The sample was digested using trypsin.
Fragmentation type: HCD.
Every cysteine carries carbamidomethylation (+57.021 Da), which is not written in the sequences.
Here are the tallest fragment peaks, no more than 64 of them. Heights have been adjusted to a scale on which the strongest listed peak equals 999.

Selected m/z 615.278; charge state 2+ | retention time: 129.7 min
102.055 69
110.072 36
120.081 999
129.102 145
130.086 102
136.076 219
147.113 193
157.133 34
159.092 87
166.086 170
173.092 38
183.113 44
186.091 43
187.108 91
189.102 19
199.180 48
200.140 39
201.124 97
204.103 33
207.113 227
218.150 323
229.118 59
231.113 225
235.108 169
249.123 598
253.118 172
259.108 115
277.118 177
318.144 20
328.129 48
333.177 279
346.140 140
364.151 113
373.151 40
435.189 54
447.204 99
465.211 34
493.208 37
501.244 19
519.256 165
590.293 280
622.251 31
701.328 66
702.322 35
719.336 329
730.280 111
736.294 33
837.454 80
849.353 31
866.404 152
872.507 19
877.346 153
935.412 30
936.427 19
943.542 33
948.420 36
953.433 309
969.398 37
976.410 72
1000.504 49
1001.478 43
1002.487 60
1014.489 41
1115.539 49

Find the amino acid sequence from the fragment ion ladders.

For precursor m/z 615.278 and charge 2+: neutral mass 1228.541 Da.

Start at 19.018 (water plus a proton) and follow the y series from the C-terminus:
y1 147.113: +128.095 = K
y2 218.150: +71.037 = A
y3 333.177: +115.027 = perhaps D
y4 519.256: +186.079 = W
y5 590.293: +71.037 = A
y6 719.336: +129.043 = E
y7 866.404: +147.068 = F
y8 953.433: +87.029 = S
From: last y ion; to: whole peptide (MH+); difference: 276.12 = possibly E + F

b ladder as read from the N-terminus, with a proton (1.007) as the base:
b2 277.118: +276.111 = possibly E + F
b3 364.151: +87.033 = S

Sequence with mass gaps: [276.111]SFEAW[115.027]AK.

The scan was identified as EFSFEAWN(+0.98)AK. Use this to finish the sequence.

EF weighs 276.111, for the gap of 276.111.
N(+0.98) weighs 115.027, for the gap of 115.027.
Peptide mass: 1228.540 Da (calculated).

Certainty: 99%
Fragment annotation: 147.113 (y1), 218.150 (y2), 333.177 (y3), 519.256 (y4), 590.293 (y5), 719.336 (y6), 866.404 (y7), 953.433 (y8), 277.118 (b2), 364.151 (b3), 129.102 (y1-H2O), 130.086 (y1-NH3), 200.140 (y2-H2O), 201.124 (y2-NH3), 501.244 (y4-H2O), 701.328 (y6-H2O), 259.108 (b2-H2O), 346.140 (b3-H2O), 493.208 (b4-H2O), 622.251 (b5-H2O), 102.055 (a1), 249.123 (a2), 207.113 (internal-FS-CO), 235.108 (internal-FS), 373.151 (internal-AWN(+0.98)), 435.189 (internal-SFEA), 120.081 (imm(F)), 159.092 (imm(W))